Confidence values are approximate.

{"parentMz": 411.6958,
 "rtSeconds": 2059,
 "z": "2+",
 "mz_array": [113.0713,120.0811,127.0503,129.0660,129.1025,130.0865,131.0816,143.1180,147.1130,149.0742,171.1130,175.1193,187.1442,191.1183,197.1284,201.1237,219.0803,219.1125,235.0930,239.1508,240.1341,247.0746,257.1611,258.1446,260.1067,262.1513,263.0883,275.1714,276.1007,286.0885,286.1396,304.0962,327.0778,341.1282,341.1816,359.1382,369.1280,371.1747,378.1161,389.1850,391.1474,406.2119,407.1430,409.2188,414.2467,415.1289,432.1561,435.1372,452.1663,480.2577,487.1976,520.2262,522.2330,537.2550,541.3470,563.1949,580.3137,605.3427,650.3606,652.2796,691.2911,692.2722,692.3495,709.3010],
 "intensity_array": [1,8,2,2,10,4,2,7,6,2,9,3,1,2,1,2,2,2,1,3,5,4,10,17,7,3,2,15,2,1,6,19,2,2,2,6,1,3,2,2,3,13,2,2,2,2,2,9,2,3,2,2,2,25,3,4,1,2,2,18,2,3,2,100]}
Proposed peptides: {"IGDMMQK": "99%"}
Theoretical neutral mass: 821.3775 Da | Bond coverage: 6 of 6 | Order taken from the database: none
Labelled peaks:
129.1025	y1-H2O
130.0865	y1-NH3
143.1180	a2
147.1130	y1
171.1130	b2
219.0803	internal DM-CO
235.0930	internal MM-CO
247.0746	internal DM
257.1611	y2-H2O
258.1446	a3
260.1067	internal MQ
263.0883	internal MM
275.1714	y2
286.1396	b3
304.0962	internal GDM
378.1161	internal DMM
389.1850	y3-NH3
391.1474	internal MMQ
406.2119	y3
435.1372	internal GDMM
520.2262	y4-NH3
537.2550	y4
652.2796	y5
691.2911	y6-H2O
692.2722	y6-NH3
709.3010	y6

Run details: Taxonomy: Homo sapiens. The data were collected using HCD fragmentation.